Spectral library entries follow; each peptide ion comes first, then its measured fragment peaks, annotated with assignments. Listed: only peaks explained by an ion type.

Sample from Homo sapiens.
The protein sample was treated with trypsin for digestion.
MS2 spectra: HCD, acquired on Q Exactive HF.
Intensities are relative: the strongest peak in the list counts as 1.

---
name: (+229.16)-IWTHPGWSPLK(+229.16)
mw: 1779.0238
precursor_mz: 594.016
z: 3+
mz_values: [1013.597, 916.546, 859.523, 767.440, 749.429, 739.445, 673.445, 655.434, 630.381, 612.371, 602.386, 586.413, 568.403, 529.334, 501.341, 489.360, 461.261, 428.193, 384.224, 376.276, 375.218, 343.254, 341.161, 331.140, 315.259, 293.710, 274.119, 246.124, 244.108, 235.119, 230.170, 216.113, 211.144, 185.092, 183.149, 159.092, 157.097, 155.082, 110.072]
intensity_values: [0.059, 0.130, 0.049, 0.267, 0.074, 0.265, 0.528, 0.025, 0.872, 0.338, 0.194, 1.000, 0.025, 0.500, 0.079, 0.357, 0.074, 0.110, 0.129, 0.810, 0.028, 0.613, 0.126, 0.052, 0.279, 0.101, 0.031, 0.027, 0.079, 0.050, 0.783, 0.050, 0.025, 0.042, 0.074, 0.858, 0.059, 0.277, 0.923]
ion: ["y7", "y6", "y5", "b4", "b4-H2O", "a4", "y4", "y4-H2O", "b3", "b3-H2O", "a3", "y3", "y3-H2O", "b2", "a2", "y2", "b6++", "PGWS internal", "b4++", "y1", "b4-H2O++", "b1", "PGW internal", "GWS internal", "a1", "y3++", "WS internal", "WS-CO internal", "GW internal", "HP internal", "cleaved tag", "GW-CO internal", "PL internal", "SP internal", "PL-CO internal", "immonium W", "SP-CO internal", "PG internal", "immonium H"]
Confidence in the match: 99%

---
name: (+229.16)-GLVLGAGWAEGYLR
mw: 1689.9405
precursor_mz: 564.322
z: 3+
mz_values: [951.467, 894.448, 797.508, 740.488, 712.490, 708.367, 669.450, 637.330, 619.321, 612.429, 508.288, 499.344, 471.349, 400.276, 372.281, 350.135, 315.145, 288.203, 287.192, 271.177, 258.108, 244.108, 230.170, 221.092, 216.113, 201.087, 193.097, 175.119, 173.092, 159.092, 158.093, 136.076]
intensity_values: [0.043, 0.035, 0.182, 0.142, 0.048, 0.249, 0.386, 0.136, 0.029, 0.167, 0.236, 0.535, 0.116, 0.364, 0.129, 0.042, 0.038, 0.031, 0.105, 0.079, 0.049, 0.049, 0.506, 0.034, 0.076, 0.054, 0.045, 0.228, 0.052, 1.000, 0.066, 0.249]
ion: ["y8", "y7", "b7", "b6", "a6", "y6", "b5", "y5", "y5-H2O", "b4", "y4", "b3", "a3", "b2", "a2", "EGY internal", "AGW internal", "y2", "b1", "y2-NH3", "AEG internal", "GW internal", "cleaved tag", "GY internal", "GW-CO internal", "AE internal", "GY-CO internal", "y1", "AE-CO internal", "immonium W", "y1-NH3", "immonium Y"]
Confidence in the match: 99%